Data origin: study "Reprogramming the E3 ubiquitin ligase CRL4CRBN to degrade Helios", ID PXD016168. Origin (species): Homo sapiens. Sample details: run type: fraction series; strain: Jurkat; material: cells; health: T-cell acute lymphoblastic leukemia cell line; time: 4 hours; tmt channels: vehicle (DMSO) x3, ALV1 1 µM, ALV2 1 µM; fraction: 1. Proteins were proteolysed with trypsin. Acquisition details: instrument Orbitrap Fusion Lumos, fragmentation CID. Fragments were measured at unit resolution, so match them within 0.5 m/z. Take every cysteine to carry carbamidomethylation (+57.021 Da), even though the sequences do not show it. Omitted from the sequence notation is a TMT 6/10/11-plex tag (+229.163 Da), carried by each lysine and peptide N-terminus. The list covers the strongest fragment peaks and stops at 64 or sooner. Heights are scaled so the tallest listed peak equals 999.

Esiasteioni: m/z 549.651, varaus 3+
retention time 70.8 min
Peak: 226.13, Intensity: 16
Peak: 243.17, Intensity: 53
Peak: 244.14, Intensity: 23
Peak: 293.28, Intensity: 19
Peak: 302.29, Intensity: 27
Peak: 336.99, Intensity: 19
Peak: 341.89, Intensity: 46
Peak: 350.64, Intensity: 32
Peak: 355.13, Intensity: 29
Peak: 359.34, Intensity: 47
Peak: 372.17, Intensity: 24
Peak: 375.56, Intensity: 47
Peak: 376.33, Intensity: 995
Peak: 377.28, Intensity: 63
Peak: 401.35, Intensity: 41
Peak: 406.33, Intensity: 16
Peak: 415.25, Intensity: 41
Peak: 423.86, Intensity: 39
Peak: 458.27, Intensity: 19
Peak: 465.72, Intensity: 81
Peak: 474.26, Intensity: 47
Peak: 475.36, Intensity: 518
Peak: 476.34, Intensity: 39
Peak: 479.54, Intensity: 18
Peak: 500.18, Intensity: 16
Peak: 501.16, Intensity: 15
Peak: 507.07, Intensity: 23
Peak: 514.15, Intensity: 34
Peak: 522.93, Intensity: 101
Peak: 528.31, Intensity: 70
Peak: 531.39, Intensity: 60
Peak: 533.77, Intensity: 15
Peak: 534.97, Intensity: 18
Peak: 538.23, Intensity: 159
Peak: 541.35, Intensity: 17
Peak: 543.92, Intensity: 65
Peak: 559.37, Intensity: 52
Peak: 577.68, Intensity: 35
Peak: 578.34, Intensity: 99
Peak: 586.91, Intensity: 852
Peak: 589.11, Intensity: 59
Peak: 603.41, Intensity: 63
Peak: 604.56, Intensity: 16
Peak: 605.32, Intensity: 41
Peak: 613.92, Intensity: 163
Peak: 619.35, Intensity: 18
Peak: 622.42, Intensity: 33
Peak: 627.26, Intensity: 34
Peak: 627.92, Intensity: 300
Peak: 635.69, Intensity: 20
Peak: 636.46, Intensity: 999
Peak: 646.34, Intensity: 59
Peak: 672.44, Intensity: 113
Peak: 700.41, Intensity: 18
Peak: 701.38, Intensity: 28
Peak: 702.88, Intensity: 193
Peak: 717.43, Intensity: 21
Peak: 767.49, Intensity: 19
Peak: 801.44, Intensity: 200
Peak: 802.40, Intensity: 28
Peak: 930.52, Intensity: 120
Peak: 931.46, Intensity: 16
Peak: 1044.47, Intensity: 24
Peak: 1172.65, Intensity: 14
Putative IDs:
1. DLTLEENQVK, probability 99%
Elemental formula: C66[13C]8H125N15[15N]2O24; Intensity explained: 69%; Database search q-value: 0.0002; From protein: Structural maintenance of chromosomes protein 1A (SMC1A, Q14683); Residues: 364-373; Order not shown by the fragments: D1-T3
What each peak is: y3²⁺ 302.29, y1 376.33, y1 13C 377.28, b5²⁺ 401.35, y5²⁺ 423.86, b6²⁺ 465.72, y2 475.36, y2 13C 476.34, b7²⁺ 522.93, a3 531.39, b3 559.37, b8²⁺ 586.91, y3 603.41, y3 13C 604.56, b9²⁺ 636.46, b4 672.44, y4 717.43, b5 801.44, b5 13C 802.40, b6 930.52, b6 13C 931.46, b7 1044.47, b8 1172.65